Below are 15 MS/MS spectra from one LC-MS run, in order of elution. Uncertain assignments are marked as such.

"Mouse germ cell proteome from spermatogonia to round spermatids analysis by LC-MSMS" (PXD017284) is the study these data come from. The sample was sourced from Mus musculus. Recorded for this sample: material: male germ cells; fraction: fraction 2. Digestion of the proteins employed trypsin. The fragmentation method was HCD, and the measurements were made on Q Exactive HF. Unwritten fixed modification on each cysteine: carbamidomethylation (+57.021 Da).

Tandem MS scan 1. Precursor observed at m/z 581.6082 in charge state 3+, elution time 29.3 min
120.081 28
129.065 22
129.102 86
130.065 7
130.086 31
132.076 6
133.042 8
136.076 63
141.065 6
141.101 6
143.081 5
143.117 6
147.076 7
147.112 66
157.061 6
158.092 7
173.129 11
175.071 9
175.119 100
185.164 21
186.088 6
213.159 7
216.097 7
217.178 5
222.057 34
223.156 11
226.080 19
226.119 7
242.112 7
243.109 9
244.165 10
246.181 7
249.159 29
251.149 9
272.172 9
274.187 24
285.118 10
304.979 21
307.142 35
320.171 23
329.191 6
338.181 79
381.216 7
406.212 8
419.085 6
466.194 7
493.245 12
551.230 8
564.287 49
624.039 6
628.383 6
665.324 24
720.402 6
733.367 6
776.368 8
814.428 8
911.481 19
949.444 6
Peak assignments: 147.112 y1, 307.142 y2, 406.212 y3, 493.245 y4, 564.287 y5, 665.324 y6, 175.071 b2, 466.194 b4, 949.444 b8, 129.102 y1-H2O, 130.086 y1-NH3, 776.368 y7-NH3, 157.061 b2-H2O, 285.118 b3-H2O, 147.076 a2, 133.042 imm(C(cam)), 136.076 imm(Y)
Leading candidate: SSQYLNQQQTASVCK as its M+1 isotope (confidence 0.99)
Calculated mass: 1740.8101 Da; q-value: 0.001; Measured neutral mass: 1741.803 Da (M+1 peak)

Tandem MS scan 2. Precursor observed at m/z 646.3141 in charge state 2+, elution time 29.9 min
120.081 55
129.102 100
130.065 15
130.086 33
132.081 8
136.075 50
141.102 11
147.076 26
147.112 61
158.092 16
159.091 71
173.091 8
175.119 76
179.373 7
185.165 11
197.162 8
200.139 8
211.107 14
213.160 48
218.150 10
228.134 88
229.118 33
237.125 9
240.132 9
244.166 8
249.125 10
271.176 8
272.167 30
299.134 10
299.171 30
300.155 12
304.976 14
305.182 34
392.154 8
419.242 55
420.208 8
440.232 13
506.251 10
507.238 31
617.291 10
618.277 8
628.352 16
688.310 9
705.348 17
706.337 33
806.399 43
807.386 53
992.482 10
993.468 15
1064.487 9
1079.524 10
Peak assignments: 147.112 y1, 218.150 y2, 305.182 y3, 420.208 y4, 507.238 y5, 706.337 y7, 807.386 y8, 993.468 y9, 1064.487 y10, 228.134 b2, 299.171 b3, 129.102 y1-H2O, 130.086 y1-NH3, 617.291 y6-H2O, 618.277 y6-NH3, 211.107 b2-NH3, 200.139 a2, 271.176 a3, 173.091 int. TA, 159.091 imm(W)
Leading candidate: INAWTAQSN(+0.98)SAK (confidence 0.99)
Calculated mass: 1290.6204 Da; Precursor mass error: -5.2 ppm; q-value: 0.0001; Measured neutral mass: 1290.614 Da

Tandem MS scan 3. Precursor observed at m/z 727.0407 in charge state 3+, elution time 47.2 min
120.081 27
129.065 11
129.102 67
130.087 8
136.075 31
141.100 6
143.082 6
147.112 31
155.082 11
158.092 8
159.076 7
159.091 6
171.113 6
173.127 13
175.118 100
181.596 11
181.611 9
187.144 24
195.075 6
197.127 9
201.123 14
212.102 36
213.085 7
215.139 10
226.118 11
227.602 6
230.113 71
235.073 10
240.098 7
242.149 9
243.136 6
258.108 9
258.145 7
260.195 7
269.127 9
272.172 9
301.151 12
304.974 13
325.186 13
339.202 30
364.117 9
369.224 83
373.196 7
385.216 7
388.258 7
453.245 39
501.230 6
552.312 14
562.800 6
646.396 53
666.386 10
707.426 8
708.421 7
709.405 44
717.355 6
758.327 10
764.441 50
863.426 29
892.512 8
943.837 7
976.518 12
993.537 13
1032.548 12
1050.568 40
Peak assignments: 175.118 y1, 272.172 y2, 369.224 y3, 707.426 y6, 764.441 y7, 993.537 y9, 1050.568 y10, 230.113 b2, 301.151 b3, 501.230 b5, 758.327 b7, 158.092 y1-NH3, 976.518 y9-NH3, 1032.548 y10-H2O, 212.102 b2-H2O, 213.085 b2-NH3, 143.082 int. AA, 155.082 int. GP, 159.076 int. GT, 171.113 int. VA, 173.127 int. TV-CO, 201.123 int. TV, 226.118 int. PQ, 240.098 int. EQ-H2O, 242.149 int. QL, 258.108 int. EQ, 258.145 int. TVG, 339.202 int. PQL
Leading candidate: TQAAEEQVATVGTQGPQLPPR as its M+1 isotope (confidence 0.99)
Calculated mass: 2177.1077 Da; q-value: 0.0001; Measured neutral mass: 2178.100 Da (M+1 peak)

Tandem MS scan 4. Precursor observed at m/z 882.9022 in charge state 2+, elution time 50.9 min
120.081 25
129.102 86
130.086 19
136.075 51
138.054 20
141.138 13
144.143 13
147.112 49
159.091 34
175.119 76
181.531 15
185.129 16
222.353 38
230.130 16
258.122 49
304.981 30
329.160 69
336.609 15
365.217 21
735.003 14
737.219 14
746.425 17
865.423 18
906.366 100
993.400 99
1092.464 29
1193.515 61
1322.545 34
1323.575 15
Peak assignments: 175.119 y1, 906.366 y9, 993.400 y10, 1092.464 y11, 1193.515 y12, 1322.545 y13, 258.122 b2, 329.160 b3, 230.130 a2, 185.129 int. AL, 159.091 imm(W)
Leading candidate: WAALETVSPGSGCSGER as its M+1 isotope (confidence 0.99)
Calculated mass: 1762.7944 Da; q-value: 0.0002; Measured neutral mass: 1763.790 Da (M+1 peak)

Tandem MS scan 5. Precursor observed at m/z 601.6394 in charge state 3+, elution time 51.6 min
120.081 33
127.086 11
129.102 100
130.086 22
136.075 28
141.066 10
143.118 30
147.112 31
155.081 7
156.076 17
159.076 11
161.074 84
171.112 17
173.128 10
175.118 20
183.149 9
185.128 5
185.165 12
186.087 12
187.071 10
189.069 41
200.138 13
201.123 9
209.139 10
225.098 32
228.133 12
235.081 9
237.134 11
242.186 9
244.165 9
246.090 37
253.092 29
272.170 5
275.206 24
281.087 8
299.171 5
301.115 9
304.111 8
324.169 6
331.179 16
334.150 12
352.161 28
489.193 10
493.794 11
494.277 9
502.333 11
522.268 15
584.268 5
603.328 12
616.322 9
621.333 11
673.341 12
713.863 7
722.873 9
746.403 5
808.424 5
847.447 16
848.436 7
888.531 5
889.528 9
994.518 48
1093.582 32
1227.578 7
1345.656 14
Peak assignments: 147.112 y1, 275.206 y2, 502.333 y4, 746.403 y6, 847.447 y7, 994.518 y8, 1093.582 y9, 1345.656 y11, 673.341 y11++, 722.873 y12++, 189.069 b2, 246.090 b3, 129.102 y1-H2O, 130.086 y1-NH3, 713.863 y12-H2O++, 161.074 a2, 352.161 int. VN(+0.98)H, 120.081 imm(F)
Leading candidate: GMGLVN(+0.98)HVFTEDNLKK (confidence 0.90)
Calculated mass: 1801.9033 Da; Precursor mass error: -3.8 ppm; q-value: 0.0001; Measured neutral mass: 1801.896 Da

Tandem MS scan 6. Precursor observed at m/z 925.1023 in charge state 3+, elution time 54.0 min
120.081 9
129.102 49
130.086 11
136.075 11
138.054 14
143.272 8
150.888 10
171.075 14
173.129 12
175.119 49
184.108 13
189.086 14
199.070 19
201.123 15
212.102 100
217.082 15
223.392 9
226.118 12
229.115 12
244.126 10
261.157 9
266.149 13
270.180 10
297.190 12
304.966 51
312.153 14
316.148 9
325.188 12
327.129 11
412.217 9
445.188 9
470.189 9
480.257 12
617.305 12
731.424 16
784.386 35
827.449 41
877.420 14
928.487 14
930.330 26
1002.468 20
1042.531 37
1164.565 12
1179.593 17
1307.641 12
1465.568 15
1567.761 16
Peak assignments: 175.119 y1, 480.257 y4, 617.305 y5, 827.449 y7, 928.487 y8, 1042.531 y9, 1179.593 y10, 1307.641 y11, 1567.761 y13, 784.386 y13++, 877.420 y15++, 1002.468 y17++, 1164.565 y20++, 217.082 b2, 445.188 b4, 199.070 b2-H2O, 312.153 b3-H2O, 189.086 a2, 173.129 int. SL-CO, 184.108 int. PN-CO, 201.123 int. SL, 212.102 int. PN, 229.115 int. LD, 316.148 int. SLD, 327.129 int. DPN, 412.217 int. PNIS, 136.075 imm(Y)
Leading candidate: ESLDPNISYGEPYQHNTPLHYAAR as its M+1 isotope (confidence 0.99)
Calculated mass: 2771.2940 Da; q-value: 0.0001; Measured neutral mass: 2772.285 Da (M+1 peak)

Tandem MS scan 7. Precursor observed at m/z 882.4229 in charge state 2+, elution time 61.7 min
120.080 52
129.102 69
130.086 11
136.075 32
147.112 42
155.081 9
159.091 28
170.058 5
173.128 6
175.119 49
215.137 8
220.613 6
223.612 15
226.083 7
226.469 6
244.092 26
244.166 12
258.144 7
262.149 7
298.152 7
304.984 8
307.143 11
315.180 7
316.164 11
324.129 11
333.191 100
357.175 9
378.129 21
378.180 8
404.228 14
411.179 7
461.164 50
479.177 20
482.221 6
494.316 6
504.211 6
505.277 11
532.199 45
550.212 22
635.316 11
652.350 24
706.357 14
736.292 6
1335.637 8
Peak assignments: 147.112 y1, 307.143 y2, 378.180 y3, 635.316 y6, 706.357 y7, 1335.637 y12, 244.092 b2, 357.175 b3, 129.102 y1-H2O, 130.086 y1-NH3, 226.083 b2-H2O, 258.144 int. GTV, 159.091 imm(W)
Leading candidate: QDIADTWQVAGTVACK as its M+1 isotope (confidence 0.99)
Calculated mass: 1761.8356 Da; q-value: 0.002; Measured neutral mass: 1762.831 Da (M+1 peak)

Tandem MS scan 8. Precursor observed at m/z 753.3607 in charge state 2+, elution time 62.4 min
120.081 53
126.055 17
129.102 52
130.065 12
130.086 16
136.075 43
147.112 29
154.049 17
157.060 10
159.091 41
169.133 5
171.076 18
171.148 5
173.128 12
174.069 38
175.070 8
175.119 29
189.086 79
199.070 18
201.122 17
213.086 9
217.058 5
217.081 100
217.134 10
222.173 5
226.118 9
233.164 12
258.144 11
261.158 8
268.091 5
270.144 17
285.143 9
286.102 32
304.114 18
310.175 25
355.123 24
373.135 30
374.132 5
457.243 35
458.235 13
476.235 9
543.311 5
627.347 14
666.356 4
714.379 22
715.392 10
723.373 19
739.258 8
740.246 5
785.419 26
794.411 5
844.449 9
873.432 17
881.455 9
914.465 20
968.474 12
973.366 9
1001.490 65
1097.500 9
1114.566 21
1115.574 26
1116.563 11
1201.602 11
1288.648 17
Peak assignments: 147.112 y1, 310.175 y2, 457.243 y3, 627.347 y5, 714.379 y6, 785.419 y7, 914.465 y8, 1001.490 y9, 1114.566 y10, 1201.602 y11, 1288.648 y12, 217.081 b2, 304.114 b3, 129.102 y1-H2O, 130.086 y1-NH3, 199.070 b2-H2O, 286.102 b3-H2O, 373.135 b4-H2O, 189.086 a2, 157.060 int. SS-H2O, 173.128 int. SL-CO, 175.070 int. SS, 201.122 int. SL, 233.164 int. LF-CO, 258.144 int. SGL, 261.158 int. LF, 120.081 imm(F), 136.075 imm(Y), 1115.574 y10 13C
Leading candidate: SESSLSEASGLFYK as its M+1 isotope (confidence 0.99)
Calculated mass: 1503.7093 Da; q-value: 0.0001; Measured neutral mass: 1504.707 Da (M+1 peak)

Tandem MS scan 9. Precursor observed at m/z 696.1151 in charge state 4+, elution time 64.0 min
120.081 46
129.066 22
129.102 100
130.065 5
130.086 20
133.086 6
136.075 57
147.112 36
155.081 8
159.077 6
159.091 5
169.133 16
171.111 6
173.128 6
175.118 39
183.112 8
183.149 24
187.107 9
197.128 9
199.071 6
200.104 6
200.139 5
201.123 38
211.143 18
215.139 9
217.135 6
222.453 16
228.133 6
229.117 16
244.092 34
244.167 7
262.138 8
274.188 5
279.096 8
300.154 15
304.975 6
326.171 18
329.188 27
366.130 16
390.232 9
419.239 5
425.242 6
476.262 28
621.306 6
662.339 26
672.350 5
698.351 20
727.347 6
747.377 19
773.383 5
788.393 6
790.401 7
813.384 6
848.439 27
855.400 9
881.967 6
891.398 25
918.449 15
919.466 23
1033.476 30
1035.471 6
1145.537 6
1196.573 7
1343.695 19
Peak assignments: 147.112 y1, 262.138 y2, 390.232 y3, 747.377 y6, 848.439 y7, 919.466 y8, 1343.695 y12, 672.350 y12++, 211.143 b2, 727.347 b6, 855.400 b7, 1196.573 b10, 881.967 b15++, 129.102 y1-H2O, 130.086 y1-NH3, 187.107 y3-NH3++, 183.149 a2, 326.171 int. PID
Leading candidate: IPINCEQQVNLKPIDVATDEIKDK as its M+1 isotope (confidence 0.99)
Calculated mass: 2779.4426 Da; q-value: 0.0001; Measured neutral mass: 2780.431 Da (M+1 peak)

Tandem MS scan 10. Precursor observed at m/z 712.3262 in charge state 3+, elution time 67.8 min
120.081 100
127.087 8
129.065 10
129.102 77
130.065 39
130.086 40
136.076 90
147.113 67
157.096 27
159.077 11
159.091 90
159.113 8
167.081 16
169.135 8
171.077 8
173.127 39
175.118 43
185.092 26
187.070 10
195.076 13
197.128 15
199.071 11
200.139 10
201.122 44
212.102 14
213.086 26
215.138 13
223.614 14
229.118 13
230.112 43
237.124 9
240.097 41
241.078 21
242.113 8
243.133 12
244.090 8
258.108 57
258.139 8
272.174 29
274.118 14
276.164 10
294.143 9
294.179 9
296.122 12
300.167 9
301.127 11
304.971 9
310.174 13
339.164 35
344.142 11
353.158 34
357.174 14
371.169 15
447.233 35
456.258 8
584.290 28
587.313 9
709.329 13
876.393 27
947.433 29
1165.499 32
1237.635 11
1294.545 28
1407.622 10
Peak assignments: 147.113 y1, 310.174 y2, 447.233 y3, 584.290 y4, 876.393 y6, 947.433 y7, 1165.499 y9, 1294.545 y10, 1407.622 y11, 258.108 b2, 357.174 b3, 129.102 y1-H2O, 130.086 y1-NH3, 240.097 b2-H2O, 241.078 b2-NH3, 339.164 b3-H2O, 709.329 b6-H2O, 230.112 a2, 157.096 int. PS-CO, 167.081 int. PS-H2O, 169.135 int. VP-CO, 185.092 int. PS, 197.128 int. VP, 201.122 int. EV-CO, 215.138 int. LE-CO, 229.118 int. EV, 243.133 int. LE, 272.174 int. WL-CO, 274.118 int. SW, 300.167 int. WL, 301.127 int. HY, 353.158 int. PSW-H2O, 371.169 int. PSW, 136.076 imm(Y), 159.091 imm(W)
Leading candidate: QEVPSWLESMAYEHHYK as its M+1 isotope (confidence 0.99)
Calculated mass: 2132.9626 Da; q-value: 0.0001; Measured neutral mass: 2133.957 Da (M+1 peak)

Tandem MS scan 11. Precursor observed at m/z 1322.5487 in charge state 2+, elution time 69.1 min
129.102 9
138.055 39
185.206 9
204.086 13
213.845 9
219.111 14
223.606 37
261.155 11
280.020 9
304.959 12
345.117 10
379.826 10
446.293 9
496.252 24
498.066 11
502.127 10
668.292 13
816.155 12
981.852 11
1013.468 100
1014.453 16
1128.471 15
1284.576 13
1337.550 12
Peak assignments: 496.252 y4, 668.292 y6, 1013.468 y9, 1284.576 y12
Leading candidate: YMPGSAGMDTTM(+15.99)TGVDPFTGN(+0.98)SAYR (confidence 0.25); or YMPGSAGM(+15.99)DTTMTGVDPFTGN(+0.98)SAYR (confidence 0.20); or YM(+15.99)PGSAGMDTTMTGVDPFTGN(+0.98)SAYR (confidence 0.10); or YMP(+15.99)GSAGMDTTMTGVDPFTGN(+0.98)SAYR (confidence 0.05)
Measured neutral mass: 2643.083 Da

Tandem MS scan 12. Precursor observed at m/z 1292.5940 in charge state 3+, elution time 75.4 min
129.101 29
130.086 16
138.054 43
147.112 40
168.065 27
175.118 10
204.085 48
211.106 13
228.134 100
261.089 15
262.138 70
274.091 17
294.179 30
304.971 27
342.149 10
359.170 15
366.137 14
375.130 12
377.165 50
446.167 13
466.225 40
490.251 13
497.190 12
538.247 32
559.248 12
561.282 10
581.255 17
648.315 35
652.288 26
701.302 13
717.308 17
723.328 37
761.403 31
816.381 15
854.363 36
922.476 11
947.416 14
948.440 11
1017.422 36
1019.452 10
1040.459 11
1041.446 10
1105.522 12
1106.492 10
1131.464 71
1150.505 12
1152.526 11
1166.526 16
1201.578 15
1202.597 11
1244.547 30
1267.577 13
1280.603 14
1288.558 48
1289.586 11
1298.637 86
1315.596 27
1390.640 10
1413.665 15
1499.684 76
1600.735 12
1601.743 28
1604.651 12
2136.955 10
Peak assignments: 147.112 y1, 262.138 y2, 377.165 y3, 490.251 y4, 561.282 y5, 648.315 y6, 761.403 y7, 1201.578 y11, 1298.637 y12, 1413.665 y13, 1601.743 y15, 1019.452 y19++, 717.308 b6, 816.381 b7, 947.416 b8, 1288.558 b24++, 1499.684 b28++, 129.101 y1-H2O, 130.086 y1-NH3, 359.170 int. QVM, 538.247 int. PPDLD
Leading candidate: SREESQVMGTGNLQSTMLEGHGMN(+0.98)PPDLDLSAIDDK as its M+2 isotope (confidence 0.35); or SREESQVMGTGNLQSTMLEGHGMNPPDLDLSAIDDK as its M+3 isotope (confidence 0.30); or SREESQVMGTGN(+0.98)LQSTMLEGHGMNPPDLDLSAIDDK as its M+2 isotope (confidence 0.15); or SREESQVMGTGNLQ(+0.98)STMLEGHGMNPPDLDLSAIDDK as its M+2 isotope (confidence 0.10)
Measured neutral mass: 3874.760 Da (M+2 peak)

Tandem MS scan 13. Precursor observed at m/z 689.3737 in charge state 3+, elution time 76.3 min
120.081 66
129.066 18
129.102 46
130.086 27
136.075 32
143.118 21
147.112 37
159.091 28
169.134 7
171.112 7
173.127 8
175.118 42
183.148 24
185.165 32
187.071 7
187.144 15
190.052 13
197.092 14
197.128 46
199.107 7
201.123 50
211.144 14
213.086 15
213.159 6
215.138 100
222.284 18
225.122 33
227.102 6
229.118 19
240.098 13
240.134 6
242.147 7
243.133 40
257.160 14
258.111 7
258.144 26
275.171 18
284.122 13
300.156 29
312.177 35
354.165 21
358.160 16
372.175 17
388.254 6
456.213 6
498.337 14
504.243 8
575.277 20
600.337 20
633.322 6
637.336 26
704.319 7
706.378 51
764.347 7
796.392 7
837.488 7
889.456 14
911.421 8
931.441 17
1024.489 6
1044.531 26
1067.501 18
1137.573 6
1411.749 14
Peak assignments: 147.112 y1, 275.171 y2, 388.254 y3, 600.337 y10++, 1411.749 y12, 706.378 y12++, 243.133 b2, 372.175 b3, 129.102 y1-H2O, 130.086 y1-NH3, 257.160 y2-H2O, 258.144 y2-NH3, 225.122 b2-H2O, 354.165 b3-H2O, 215.138 a2, 284.122 int. PN(+0.98)A, 300.156 int. EIG
Leading candidate: EIEIGIPN(+0.98)AQDRLDILQK (confidence 0.90)
Calculated mass: 2065.1055 Da; Precursor mass error: -3.0 ppm; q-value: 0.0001; Measured neutral mass: 2065.099 Da

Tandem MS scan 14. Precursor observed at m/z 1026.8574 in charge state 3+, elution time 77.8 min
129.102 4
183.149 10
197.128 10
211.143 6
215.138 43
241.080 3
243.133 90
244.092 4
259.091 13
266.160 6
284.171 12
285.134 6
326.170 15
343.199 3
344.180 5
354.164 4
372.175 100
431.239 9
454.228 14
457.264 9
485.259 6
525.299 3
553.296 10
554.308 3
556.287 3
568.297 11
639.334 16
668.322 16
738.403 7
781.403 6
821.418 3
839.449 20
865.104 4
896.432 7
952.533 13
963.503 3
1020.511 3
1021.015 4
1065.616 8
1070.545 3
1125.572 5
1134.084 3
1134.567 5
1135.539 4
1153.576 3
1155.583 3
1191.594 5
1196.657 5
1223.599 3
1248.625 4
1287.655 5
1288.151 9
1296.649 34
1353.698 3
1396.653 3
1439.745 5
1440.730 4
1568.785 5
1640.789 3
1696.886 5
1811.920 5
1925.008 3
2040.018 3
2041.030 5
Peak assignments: 284.171 y2, 431.239 y3, 568.297 y4, 639.334 y5, 738.403 y6, 839.449 y7, 952.533 y8, 1065.616 y9, 1196.657 y10, 1439.745 y12, 1568.785 y13, 1696.886 y14, 1811.920 y15, 2040.018 y17, 1020.511 y17++, 1134.084 y19++, 1191.594 y20++, 1296.649 y22++, 243.133 b2, 372.175 b3, 485.259 b4, 129.102 y1-H2O, 266.160 y2-H2O, 1125.572 y19-NH3++, 1287.655 y22-H2O++, 1288.151 y22-NH3++, 354.164 b3-H2O, 1134.567 b10-H2O, 1135.539 b10-NH3, 1248.625 b11-NH3, 215.138 a2, 344.180 a3, 457.264 a4, 183.149 int. IP-CO, 211.143 int. IP, 241.080 int. EE-H2O, 244.092 int. DQ, 259.091 int. EE, 285.134 int. HF, 326.170 int. PLD, 454.228 int. PLDQ, 553.296 int. PLDQV, 668.322 int. PLDQVD, 1021.015 y17++ 13C, 2041.030 y17 13C
Leading candidate: IEEIPLDQVDIDKENEMLITVAHFHK as its M+2 isotope (confidence 0.99)
Calculated mass: 3075.5587 Da; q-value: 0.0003; Measured neutral mass: 3077.550 Da (M+2 peak)

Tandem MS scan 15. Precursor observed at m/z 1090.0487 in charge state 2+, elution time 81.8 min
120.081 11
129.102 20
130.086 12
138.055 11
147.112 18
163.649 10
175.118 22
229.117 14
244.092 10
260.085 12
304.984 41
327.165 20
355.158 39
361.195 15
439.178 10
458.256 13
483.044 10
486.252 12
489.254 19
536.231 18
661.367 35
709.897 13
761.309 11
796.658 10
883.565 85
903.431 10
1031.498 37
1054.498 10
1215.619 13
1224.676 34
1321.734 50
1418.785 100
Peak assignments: 147.112 y1, 883.565 y8, 1224.676 y11, 1321.734 y12, 661.367 y12++, 1418.785 y13, 709.897 y13++, 260.085 b3, 486.252 b5, 761.309 b7, 129.102 y1-H2O, 130.086 y1-NH3, 355.158 b4-H2O, 458.256 a5, 229.117 int. LD, 439.178 int. PPED, 536.231 int. PPPED
Leading candidate: N(+0.98)GSLLDCPPPEDPTIAQLLK (confidence 0.90)
Calculated mass: 2178.0878 Da; Precursor mass error: -2.3 ppm; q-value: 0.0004; Measured neutral mass: 2178.083 Da